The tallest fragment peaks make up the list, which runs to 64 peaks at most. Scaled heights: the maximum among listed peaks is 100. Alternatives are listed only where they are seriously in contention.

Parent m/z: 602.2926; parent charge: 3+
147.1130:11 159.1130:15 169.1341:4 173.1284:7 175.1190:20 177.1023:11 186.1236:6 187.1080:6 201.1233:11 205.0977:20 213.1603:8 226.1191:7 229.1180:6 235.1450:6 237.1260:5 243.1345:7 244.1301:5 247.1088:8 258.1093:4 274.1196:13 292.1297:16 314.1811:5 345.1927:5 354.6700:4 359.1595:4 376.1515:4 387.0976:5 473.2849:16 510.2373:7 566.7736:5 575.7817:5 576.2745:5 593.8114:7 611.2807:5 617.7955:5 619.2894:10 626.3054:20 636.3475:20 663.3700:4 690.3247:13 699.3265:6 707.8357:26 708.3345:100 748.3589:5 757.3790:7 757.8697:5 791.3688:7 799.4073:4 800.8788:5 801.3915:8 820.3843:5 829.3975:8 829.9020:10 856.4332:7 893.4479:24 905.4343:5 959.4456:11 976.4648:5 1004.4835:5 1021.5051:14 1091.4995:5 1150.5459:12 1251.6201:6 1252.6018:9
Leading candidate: FGSVYTEQGKPTGYDR
Chance of being right: 0.99
Alternative assignments: -
Modifications: none
Molecular formula: C80H117N21O27
Monoisotopic mass: 1803.8428 Da
Precursor mass error: +7.3 ppm
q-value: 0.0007
Fragment annotation: 159.1130 int(SV-CO), 175.1190 y1, 177.1023 a2, 186.1236 int(GK), 187.1080 int(SV), 205.0977 b2, 226.1191 int(GSV-H2O), 244.1301 int(GSV), 247.1088 y4-NH3^2, 258.1093 int(EQ), 274.1196 b3-H2O, 292.1297 b3, 314.1811 int(QGK), 354.6700 y6^2, 359.1595 int(TEQ), 510.2373 y4, 566.7736 y10-H2O^2, 575.7817 y10^2, 611.2807 y5, 617.7955 y11-NH3^2, 626.3054 y11^2, 690.3247 y6-H2O, 699.3265 y12-NH3^2, 707.8357 y12^2, 708.3345 y6, 748.3589 y13-H2O^2, 757.3790 y13^2, 800.8788 y14^2, 820.3843 y15-H2O^2, 829.3975 y15^2, 829.9020 y15^2 isotope, 893.4479 y8, 1004.4835 y9-NH3, 1021.5051 y9, 1150.5459 y10, 1251.6201 y11

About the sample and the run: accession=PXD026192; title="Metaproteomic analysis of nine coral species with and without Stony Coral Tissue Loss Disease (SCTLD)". Conditions of this sample: organism: Colpophyllia natans; material: coral nubbin (tissue with skeleton). Digestion was done with trypsin. Measurements were performed with Orbitrap Fusion Lumos as the instrument.